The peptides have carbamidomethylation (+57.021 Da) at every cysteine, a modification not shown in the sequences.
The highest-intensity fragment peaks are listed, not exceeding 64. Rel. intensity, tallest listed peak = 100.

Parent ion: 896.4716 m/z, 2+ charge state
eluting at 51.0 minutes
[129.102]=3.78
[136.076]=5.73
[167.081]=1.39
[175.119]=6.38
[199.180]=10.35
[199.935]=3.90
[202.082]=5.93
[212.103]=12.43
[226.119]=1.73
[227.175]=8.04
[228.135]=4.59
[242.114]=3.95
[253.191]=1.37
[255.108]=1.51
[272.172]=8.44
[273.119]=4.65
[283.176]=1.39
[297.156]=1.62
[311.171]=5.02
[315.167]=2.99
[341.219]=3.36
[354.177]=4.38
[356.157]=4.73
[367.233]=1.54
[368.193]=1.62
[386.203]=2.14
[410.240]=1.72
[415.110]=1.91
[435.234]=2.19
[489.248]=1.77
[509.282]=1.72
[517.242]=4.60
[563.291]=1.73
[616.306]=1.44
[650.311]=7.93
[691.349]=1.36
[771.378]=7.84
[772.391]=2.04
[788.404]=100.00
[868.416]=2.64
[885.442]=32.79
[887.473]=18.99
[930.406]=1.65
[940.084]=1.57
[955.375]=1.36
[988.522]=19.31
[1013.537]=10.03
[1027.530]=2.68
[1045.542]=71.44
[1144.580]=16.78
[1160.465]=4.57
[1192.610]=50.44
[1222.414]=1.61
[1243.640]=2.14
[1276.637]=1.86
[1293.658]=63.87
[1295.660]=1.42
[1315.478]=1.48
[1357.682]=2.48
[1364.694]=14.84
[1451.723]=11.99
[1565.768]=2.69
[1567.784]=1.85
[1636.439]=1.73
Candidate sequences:
#1 LLNSATFGTVPQQYPR 0.99
Chemical formula: C81H126N22O24
Precursor mass error: -1.6 ppm
Backbone bonds with an ion: 14 of 15
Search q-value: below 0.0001
Fragment annotation: {"175.119": "y1", "272.172": "y2", "435.234": "y3", "563.291": "y4", "691.349": "y5", "788.404": "y6", "887.473": "y7", "988.522": "y8", "1045.542": "y9", "1192.610": "y10", "1293.658": "y11", "1364.694": "y12", "1451.723": "y13", "1565.768": "y14", "227.175": "b2", "341.219": "b3", "771.378": "y6-NH3", "1027.530": "y9-H2O", "1276.637": "y11-NH3", "410.240": "b4-H2O", "199.180": "a2", "202.082": "NS internal", "226.119": "PQ internal", "228.135": "LN internal", "255.108": "NSA-H2O internal", "273.119": "NSA internal", "297.156": "LNS-H2O internal", "315.167": "LNS internal", "354.177": "PQQ internal", "386.203": "LNSA internal", "517.242": "PQQY internal", "136.076": "imm Y"}

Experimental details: This sample is of Schistosoma mansoni origin. Sample details: material: esophageal fragment; time: adult, 45 days after mouse infection. The protein sample was treated with trypsin for digestion.